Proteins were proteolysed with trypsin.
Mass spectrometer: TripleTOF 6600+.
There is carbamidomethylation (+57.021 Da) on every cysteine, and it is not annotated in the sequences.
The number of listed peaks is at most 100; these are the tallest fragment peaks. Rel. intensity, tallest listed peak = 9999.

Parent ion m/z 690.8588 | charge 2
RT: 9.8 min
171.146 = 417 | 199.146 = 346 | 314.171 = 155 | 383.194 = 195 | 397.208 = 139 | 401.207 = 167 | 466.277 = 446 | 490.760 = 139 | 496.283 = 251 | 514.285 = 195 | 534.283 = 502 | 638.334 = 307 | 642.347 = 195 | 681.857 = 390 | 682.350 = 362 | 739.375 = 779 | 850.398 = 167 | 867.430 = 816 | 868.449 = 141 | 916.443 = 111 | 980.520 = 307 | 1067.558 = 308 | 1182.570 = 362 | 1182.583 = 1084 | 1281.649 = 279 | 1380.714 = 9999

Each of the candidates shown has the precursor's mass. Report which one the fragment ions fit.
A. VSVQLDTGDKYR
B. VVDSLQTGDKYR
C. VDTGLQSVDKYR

(B)
Matched b and y ions per candidate: 5 for A, 15 for B and 2 for C.

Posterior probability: 0.99
Marked peaks: a2 (171.146); b2 (199.146); b3 (314.171); b4-H2O (383.194); b4 (401.207); y3 (466.277); y8^2+ (490.760); b5-H2O (496.283); b5 (514.285); y9^2+ (534.283); y5 (638.334); b6 (642.347); precursor-H2O^2+ (681.857); precursor-NH3^2+ (682.350); y6 (739.375); y7-NH3 (850.398); y7 (867.430); y8 (980.520); y9 (1067.558); y10 (1182.570); y11 (1281.649); precursor (1380.714)